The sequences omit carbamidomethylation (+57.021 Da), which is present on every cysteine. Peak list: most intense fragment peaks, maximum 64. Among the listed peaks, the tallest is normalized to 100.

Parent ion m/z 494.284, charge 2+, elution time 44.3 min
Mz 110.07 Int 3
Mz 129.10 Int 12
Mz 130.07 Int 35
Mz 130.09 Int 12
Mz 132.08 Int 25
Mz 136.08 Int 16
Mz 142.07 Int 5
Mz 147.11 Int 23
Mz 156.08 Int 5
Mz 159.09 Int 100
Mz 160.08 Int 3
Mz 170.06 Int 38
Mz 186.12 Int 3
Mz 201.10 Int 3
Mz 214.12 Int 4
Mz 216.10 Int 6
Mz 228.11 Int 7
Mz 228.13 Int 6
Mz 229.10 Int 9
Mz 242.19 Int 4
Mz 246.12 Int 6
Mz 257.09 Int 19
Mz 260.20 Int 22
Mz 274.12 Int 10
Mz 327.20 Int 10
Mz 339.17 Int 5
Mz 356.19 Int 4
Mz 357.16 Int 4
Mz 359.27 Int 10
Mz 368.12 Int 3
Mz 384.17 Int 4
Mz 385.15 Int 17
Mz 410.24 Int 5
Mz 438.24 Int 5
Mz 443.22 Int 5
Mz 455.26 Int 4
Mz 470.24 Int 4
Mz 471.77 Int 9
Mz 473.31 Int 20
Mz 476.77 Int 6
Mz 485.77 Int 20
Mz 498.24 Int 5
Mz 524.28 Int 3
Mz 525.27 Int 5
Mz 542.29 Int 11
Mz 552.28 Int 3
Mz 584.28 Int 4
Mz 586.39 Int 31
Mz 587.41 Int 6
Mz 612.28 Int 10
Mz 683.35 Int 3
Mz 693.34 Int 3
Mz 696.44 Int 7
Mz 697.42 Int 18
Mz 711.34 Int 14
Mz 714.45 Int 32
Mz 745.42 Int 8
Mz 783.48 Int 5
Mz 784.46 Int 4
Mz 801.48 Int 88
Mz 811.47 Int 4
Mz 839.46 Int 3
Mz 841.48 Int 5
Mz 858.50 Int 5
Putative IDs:
1) WSQLNVLK 99%
Mods: none
From protein: Sodium channel modifier 1 (SCNM1, Q9BWG6)
Organism: Homo sapiens
Order taken from the database: none
Peaks accounted for:
Mz 110.07 Int 3 ?
Mz 129.10 Int 12 y1-H2O
Mz 130.07 Int 35 ?
Mz 130.09 Int 12 y1-NH3
Mz 132.08 Int 25 ?
Mz 136.08 Int 16 ?
Mz 142.07 Int 5 ?
Mz 147.11 Int 23 y1
Mz 156.08 Int 5 ?
Mz 159.09 Int 100 W immonium
Mz 160.08 Int 3 ?
Mz 170.06 Int 38 ?
Mz 186.12 Int 3 internal NV-CO
Mz 201.10 Int 3 ?
Mz 214.12 Int 4 internal NV
Mz 216.10 Int 6 internal SQ
Mz 228.11 Int 7 ?
Mz 228.13 Int 6 internal LN
Mz 229.10 Int 9 ?
Mz 242.19 Int 4 y2-H2O
Mz 246.12 Int 6 a2
Mz 257.09 Int 19 ?
Mz 260.20 Int 22 y2
Mz 274.12 Int 10 b2
Mz 327.20 Int 10 internal LNV
Mz 339.17 Int 5 ?
Mz 356.19 Int 4 internal QLN
Mz 357.16 Int 4 ?
Mz 359.27 Int 10 y3
Mz 368.12 Int 3 ?
Mz 384.17 Int 4 b3-H2O
Mz 385.15 Int 17 b3-NH3
Mz 410.24 Int 5 ?
Mz 438.24 Int 5 ?
Mz 443.22 Int 5 internal SQLN
Mz 455.26 Int 4 internal QLNV
Mz 470.24 Int 4 ?
Mz 471.77 Int 9 ?
Mz 473.31 Int 20 y4
Mz 476.77 Int 6 ?
Mz 485.77 Int 20 p-NH3²⁺
Mz 498.24 Int 5 b4-NH3
Mz 524.28 Int 3 ?
Mz 525.27 Int 5 ?
Mz 542.29 Int 11 ?
Mz 552.28 Int 3 ?
Mz 584.28 Int 4 ?
Mz 586.39 Int 31 y5
Mz 587.41 Int 6 ?
Mz 612.28 Int 10 b5-NH3
Mz 683.35 Int 3 ?
Mz 693.34 Int 3 ?
Mz 696.44 Int 7 ?
Mz 697.42 Int 18 y6-NH3
Mz 711.34 Int 14 b6-NH3
Mz 714.45 Int 32 y6
Mz 745.42 Int 8 ?
Mz 783.48 Int 5 y7-H2O
Mz 784.46 Int 4 ?
Mz 801.48 Int 88 y7
Mz 811.47 Int 4 ?
Mz 839.46 Int 3 ?
Mz 841.48 Int 5 ?
Mz 858.50 Int 5 ?

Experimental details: Organism: Homo sapiens. Dissociation method: HCD.